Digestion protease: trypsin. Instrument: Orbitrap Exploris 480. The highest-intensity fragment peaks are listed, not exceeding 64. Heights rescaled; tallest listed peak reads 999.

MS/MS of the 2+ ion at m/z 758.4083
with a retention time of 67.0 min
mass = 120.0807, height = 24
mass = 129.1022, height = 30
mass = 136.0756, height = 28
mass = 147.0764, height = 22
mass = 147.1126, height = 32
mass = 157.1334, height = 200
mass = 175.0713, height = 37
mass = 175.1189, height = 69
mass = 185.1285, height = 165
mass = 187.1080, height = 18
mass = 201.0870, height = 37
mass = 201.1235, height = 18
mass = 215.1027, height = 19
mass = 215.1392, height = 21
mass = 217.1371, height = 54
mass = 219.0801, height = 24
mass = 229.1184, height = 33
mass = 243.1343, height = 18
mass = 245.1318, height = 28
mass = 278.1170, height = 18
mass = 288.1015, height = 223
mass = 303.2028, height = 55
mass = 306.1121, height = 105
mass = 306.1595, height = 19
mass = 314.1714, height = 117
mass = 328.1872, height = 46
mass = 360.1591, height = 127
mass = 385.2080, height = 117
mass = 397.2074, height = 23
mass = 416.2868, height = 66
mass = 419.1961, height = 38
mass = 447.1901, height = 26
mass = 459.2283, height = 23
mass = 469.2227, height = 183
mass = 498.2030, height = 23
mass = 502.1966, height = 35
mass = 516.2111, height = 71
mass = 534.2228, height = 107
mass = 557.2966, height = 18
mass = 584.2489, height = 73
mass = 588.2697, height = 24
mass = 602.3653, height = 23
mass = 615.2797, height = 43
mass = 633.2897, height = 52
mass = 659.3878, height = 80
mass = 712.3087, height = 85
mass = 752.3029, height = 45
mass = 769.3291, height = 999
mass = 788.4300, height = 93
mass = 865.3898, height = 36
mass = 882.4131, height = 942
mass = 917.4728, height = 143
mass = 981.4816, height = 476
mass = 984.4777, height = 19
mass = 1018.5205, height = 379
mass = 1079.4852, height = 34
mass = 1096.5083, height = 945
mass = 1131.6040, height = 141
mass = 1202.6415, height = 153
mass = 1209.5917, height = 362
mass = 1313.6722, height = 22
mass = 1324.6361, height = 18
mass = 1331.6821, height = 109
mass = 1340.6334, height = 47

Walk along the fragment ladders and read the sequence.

The precursor ion at m/z 758.4083 carries charge 2+, so its neutral mass is 1514.802 Da.

y series | from C-terminus | start H2O + H+ (19.018):
y1 147.1126: +128.0948 = K
y 303.2028: +156.0902 = possibly R, or G + V
y 416.2868: +113.0840 = L/I
y 602.3653: +186.0785 = W
y 659.3878: +57.0225 = G
y 788.4300: +129.0422 = E
y 917.4728: +129.0428 = E
y 1018.5205: +101.0477 = T
y 1131.6040: +113.0835 = L/I
y 1202.6415: +71.0375 = A
y 1331.6821: +129.0406 = E
End of the y ladder to MH+: 184.13 = possibly A + L/I

b series read N-terminus first; origin at a proton (1.007):
b2 185.1285: +184.1212 = possibly A + L/I
b3 314.1714: +129.0429 = E
b4 385.2080: +71.0366 = A

From these steps alone: <184.1212>EALTEEGWL<156.0902>K. Read L as L or I.

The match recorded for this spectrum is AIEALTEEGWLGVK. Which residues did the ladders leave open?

The gap of 184.1212 is AI, calculated 184.121.
The gap of 156.0902 is GV, calculated 156.090.
Calculated mass 1514.798 Da; observed 1514.802 Da.

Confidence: 99%
Fragment annotation:
147.1126  y1
303.2028  y3
416.2868  y4
602.3653  y5
659.3878  y6
788.4300  y7
917.4728  y8
1018.5205  y9
1131.6040  y10
1202.6415  y11
1331.6821  y12
185.1285  b2
314.1714  b3
385.2080  b4
129.1022  y1-18
557.2966  y10-18(2+)
1313.6722  y12-18
157.1334  a2
502.1966  internal EEGW